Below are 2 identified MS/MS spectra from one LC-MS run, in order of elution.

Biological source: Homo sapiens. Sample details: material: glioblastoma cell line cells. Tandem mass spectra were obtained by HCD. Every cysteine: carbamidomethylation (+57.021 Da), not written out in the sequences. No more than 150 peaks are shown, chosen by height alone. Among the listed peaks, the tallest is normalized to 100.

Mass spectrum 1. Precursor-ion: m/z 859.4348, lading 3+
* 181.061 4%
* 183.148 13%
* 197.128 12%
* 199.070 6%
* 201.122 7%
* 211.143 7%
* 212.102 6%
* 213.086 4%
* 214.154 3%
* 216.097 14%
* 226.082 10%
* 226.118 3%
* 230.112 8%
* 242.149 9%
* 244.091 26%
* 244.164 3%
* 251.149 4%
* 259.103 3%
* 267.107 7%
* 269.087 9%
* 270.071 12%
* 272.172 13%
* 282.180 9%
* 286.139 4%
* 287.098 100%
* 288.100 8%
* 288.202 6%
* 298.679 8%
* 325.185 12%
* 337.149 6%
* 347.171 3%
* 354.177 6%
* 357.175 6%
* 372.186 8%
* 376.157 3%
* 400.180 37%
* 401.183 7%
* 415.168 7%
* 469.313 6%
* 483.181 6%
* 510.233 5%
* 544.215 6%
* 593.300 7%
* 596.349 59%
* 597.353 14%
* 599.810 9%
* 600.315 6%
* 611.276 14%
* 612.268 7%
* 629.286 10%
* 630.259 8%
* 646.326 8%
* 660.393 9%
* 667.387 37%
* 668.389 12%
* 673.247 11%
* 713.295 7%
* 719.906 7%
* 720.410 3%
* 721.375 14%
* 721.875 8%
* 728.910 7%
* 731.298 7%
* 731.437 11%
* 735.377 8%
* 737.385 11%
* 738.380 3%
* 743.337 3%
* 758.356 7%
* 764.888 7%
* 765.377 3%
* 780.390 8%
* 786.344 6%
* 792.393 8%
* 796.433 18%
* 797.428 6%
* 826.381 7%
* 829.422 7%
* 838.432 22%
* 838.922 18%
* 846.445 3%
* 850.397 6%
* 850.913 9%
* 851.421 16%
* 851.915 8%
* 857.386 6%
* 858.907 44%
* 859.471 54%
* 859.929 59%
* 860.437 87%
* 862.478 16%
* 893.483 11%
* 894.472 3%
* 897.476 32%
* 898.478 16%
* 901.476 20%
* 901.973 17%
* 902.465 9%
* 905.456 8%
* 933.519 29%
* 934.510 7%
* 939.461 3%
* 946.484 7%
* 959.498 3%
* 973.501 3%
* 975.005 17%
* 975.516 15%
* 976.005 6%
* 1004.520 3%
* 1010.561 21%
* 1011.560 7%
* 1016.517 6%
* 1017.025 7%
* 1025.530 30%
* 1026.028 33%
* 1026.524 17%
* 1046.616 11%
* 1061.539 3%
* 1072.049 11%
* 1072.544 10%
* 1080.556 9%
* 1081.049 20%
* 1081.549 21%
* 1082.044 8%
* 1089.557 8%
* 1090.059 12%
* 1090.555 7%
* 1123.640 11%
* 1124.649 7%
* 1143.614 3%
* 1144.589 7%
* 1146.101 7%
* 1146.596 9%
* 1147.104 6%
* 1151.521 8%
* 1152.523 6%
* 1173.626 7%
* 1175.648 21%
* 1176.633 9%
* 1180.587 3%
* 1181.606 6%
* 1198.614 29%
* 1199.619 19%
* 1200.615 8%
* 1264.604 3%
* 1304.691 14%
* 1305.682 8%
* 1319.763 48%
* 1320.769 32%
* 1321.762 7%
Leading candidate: [Acetyl]-DQLQTFSEEHPVLLTEAPLNPR
Certainty: 99%
Also possible: n/a
Protein match: Alpha-centractin (ACTR1A, P61163) | Protein's organism: Homo sapiens
Matched peaks:
272.17,y2
282.18,internal-APL
298.68,y5²⁺
325.19,internal-PLN
483.18,internal-SEEH
596.35,y5
597.35,y5 iso1
660.39,y12²⁺
667.39,y6
668.39,y6 iso1
719.91,y13-H2O²⁺
720.41,y13-H2O²⁺ iso1
728.91,y13²⁺
796.43,y7
897.48,y8
898.48,y8 iso1
901.48,y16²⁺
901.97,y16²⁺ iso1
975.01,y17²⁺
975.52,y17²⁺ iso1
1010.56,y9
1011.56,y9 iso1
1016.52,y18-H2O²⁺
1017.03,y18-H2O²⁺ iso1
1025.53,y18²⁺
1026.03,y18²⁺ iso1
1026.52,y18²⁺ iso2
1080.56,y19-H2O²⁺
1081.05,y19-NH3²⁺
1081.55,y19-NH3²⁺ iso1
1082.04,y19-NH3²⁺ iso2
1089.56,y19²⁺
1090.06,y19²⁺ iso1
1090.56,y19²⁺ iso2
1123.64,y10
1124.65,y10 iso1
1146.10,y20²⁺
1146.60,y20²⁺ iso1
1147.10,y20²⁺ iso2
1319.76,y12
1320.77,y12 iso1
1321.76,y12 iso2

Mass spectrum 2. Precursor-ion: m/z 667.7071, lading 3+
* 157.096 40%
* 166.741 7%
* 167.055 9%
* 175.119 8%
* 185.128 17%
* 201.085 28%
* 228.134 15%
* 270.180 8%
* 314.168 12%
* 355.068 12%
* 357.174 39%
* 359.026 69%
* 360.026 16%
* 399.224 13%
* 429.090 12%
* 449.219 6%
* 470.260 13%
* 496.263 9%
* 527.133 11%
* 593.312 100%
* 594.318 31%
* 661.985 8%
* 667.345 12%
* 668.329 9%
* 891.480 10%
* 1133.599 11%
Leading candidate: [Carbamyl]-LAELLVSVLEQGLPPSHR
Certainty: 99%
Also possible: n/a
Protein match: Chaperone Ric-8A (RIC8A, Q9NPQ8) | Protein's organism: Homo sapiens
Matched peaks:
157.10,b1
175.12,y1
201.09,internal-AE
228.13,b2
314.17,internal-AEL
357.17,b3
470.26,b4
496.26,y4
593.31,y5
594.32,y5 iso1
891.48,y8
1133.60,y10